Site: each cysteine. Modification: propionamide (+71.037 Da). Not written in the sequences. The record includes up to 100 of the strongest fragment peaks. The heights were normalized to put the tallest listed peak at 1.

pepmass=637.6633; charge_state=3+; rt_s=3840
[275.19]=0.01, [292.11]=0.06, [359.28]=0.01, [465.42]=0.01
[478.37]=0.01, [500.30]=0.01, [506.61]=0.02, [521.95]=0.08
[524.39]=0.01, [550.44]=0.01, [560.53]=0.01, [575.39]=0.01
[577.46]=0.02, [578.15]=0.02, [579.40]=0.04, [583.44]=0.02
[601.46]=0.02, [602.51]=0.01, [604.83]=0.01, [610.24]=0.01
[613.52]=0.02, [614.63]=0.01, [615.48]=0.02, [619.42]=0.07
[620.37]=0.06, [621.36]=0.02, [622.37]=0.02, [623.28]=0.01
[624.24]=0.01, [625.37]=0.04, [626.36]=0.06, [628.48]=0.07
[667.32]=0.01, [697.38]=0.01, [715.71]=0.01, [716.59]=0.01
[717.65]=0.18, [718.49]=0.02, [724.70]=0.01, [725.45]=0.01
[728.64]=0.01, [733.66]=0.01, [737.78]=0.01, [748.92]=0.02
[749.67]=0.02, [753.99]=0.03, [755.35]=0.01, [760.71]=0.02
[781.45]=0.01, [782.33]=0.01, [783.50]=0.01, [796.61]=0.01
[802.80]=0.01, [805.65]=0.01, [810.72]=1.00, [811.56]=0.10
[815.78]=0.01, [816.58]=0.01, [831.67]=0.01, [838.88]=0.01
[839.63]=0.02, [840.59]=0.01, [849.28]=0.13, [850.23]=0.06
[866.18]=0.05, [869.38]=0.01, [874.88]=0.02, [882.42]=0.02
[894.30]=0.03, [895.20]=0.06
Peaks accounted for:
810.72 y_13++
717.65 y_12++
521.95 y_9++
292.11 b_2
579.40 y_10++
Match: YQWYIDLGINKDNLR
Confidence: 99%
Other contenders: n/a
PTMs: none
Elemental formula: C88H131N23O25
Theoretical neutral mass: 1909.9686 Da
Error: -0.3 ppm
Order not shown by the fragments: Y1-Q2, Y4-I5, L7-R15

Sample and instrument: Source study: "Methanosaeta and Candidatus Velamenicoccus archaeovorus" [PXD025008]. Conditions of this sample: run type: fraction series; organism: Methanosaeta and Candidatus Velamenicoccus archaeovorus (enrichment culture); material: cells; medium: methanogenic medium with limonene as carbon source; fraction: gel slice 01. enzyme=trypsin. The spectra come from LTQ Orbitrap Velos, and fragmentation was by CID. Fragment m/z values are accurate only to about 0.5.